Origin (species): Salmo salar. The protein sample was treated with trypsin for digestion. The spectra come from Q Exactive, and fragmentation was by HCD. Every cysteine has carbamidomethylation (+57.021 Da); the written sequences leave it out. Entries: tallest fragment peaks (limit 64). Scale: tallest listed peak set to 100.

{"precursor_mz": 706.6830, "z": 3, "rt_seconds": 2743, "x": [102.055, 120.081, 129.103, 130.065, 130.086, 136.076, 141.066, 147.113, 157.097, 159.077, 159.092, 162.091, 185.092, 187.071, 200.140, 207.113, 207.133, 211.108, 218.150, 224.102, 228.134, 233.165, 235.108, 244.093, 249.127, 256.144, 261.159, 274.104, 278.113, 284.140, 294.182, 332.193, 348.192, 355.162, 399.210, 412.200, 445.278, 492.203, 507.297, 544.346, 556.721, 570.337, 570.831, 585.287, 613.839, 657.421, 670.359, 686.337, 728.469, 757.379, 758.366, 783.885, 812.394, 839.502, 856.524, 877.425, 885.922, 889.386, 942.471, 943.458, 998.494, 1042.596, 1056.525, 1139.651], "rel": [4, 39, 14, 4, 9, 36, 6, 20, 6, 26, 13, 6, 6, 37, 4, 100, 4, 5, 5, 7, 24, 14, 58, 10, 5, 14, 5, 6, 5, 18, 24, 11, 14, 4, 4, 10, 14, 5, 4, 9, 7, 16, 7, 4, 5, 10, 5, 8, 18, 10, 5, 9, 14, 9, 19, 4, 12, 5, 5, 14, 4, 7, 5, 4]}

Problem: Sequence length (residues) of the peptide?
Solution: The peptide has 18 residues.

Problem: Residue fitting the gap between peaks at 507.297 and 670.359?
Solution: They sit 163.062 apart, and that matches tyrosine (Y) (residue mass 163.063).

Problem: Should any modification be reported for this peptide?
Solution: No, none.

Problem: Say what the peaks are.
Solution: y1 at 147.11; y2 at 294.18; y4 at 507.30; y5 at 670.36; y8 at 998.49; y13^2 at 783.89; y14^2 at 812.39; y15^2 at 885.92; y16^2 at 942.47; b2 at 235.11; b3 at 348.19; b8 at 877.43; y1-H2O at 129.10; y1-NH3 at 130.09; a2 at 207.11; int FL-CO at 233.17; int FL at 261.16; int YN at 278.11; immonium F at 120.08; immonium Y at 136.08

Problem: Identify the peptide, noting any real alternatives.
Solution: SFLFGPNNDKNDVYNVFK (0.99)

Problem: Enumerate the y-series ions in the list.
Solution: y1, y2, y4, y5, y8, y13, y14, y15 and y16.

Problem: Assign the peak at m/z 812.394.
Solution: m/z 812.394 is assigned as y14^2, that is, the last 14 residues (GPNNDKNDVYNVFK), charge 2+.

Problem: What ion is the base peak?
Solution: The peak at m/z 207.113 comes from a2, that is, the first 2 residues (SF), charge 1+, minus CO.